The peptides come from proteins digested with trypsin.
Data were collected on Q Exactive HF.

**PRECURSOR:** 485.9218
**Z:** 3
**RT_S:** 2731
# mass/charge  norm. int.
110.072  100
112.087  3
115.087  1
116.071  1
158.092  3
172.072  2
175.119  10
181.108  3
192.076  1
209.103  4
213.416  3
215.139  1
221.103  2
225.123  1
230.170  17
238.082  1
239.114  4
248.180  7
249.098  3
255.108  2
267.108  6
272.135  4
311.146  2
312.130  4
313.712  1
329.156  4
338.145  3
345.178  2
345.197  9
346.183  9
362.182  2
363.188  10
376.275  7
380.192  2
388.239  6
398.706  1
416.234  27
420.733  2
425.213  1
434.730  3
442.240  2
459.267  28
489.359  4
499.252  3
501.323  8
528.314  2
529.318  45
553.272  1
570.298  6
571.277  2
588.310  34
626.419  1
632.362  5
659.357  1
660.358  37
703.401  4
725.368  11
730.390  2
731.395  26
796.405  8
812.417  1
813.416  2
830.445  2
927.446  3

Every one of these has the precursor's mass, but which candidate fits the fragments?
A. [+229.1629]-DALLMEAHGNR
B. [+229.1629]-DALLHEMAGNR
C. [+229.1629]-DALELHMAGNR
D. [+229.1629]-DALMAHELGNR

The answer is D.

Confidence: firm
Annotated peaks:
110.072 Imm-H
112.087 Imm-R-NH3
158.092 y1-NH3
172.072 internal GN
175.119 y1
181.108 internal AH-CO
209.103 internal AH
230.170 whole tag
239.114 internal HE-CO
249.098 internal HE-H2O
267.108 internal HE
272.135 y2-NH3
329.156 y3-NH3
338.145 internal AHE
345.197 b1
346.183 y3
362.182 internal HEL-H2O
363.188 y6++
380.192 internal HEL
388.239 a2
398.706 y7++
416.234 b2
434.730 b6++
442.240 y4-NH3
459.267 y4
499.252 b7++
501.323 a3
529.318 b3
570.298 y5-H2O
571.277 y5-NH3
588.310 y5
632.362 a4
660.358 b4
703.401 a5
725.368 y6
731.395 b5
796.405 y7
927.446 y8